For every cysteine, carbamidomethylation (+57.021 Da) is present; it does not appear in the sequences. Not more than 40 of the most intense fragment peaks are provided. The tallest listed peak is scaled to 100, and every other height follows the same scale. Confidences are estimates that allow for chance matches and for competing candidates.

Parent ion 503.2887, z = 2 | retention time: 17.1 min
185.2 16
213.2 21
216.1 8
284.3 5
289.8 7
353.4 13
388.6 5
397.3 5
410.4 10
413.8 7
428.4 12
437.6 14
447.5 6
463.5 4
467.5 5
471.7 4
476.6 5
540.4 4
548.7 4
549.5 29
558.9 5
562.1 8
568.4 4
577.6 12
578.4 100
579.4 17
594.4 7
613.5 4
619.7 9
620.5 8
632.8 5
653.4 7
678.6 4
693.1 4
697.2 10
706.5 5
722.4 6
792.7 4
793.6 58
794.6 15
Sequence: IVSQPQPAR[+10.0083] (high)
Elemental formula: C37[13C]6H74N10[15N]4O13; Theoretical neutral mass: 1004.5642 Da; Mass error: -1.4 ppm; Matched intensity: 60%; Protein: Cell division cycle and apoptosis regulator protein 1 (Ccar1, Q8CH18); Location: 282-290; Measured neutral mass: 1004.563 Da
Labelled peaks:
* 185.2 = y1
* 353.4 = y3
* 578.4 = y5
* 289.8 = y5^2
* 706.5 = y6
* 793.6 = y7
* 397.3 = y7^2
* 213.2 = b2
* 428.4 = b4
* 653.4 = b6
* 410.4 = b4-H2O
* 579.4 = y5 isotope
* 794.6 = y7 isotope

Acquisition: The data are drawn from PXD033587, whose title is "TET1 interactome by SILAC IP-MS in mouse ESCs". Species of origin: Mus musculus. Digestion enzyme: trypsin. The mass spectrometer used was LTQ Orbitrap Velos, with CID as the fragmentation method. MS2 resolution: low (0.5 m/z tolerance).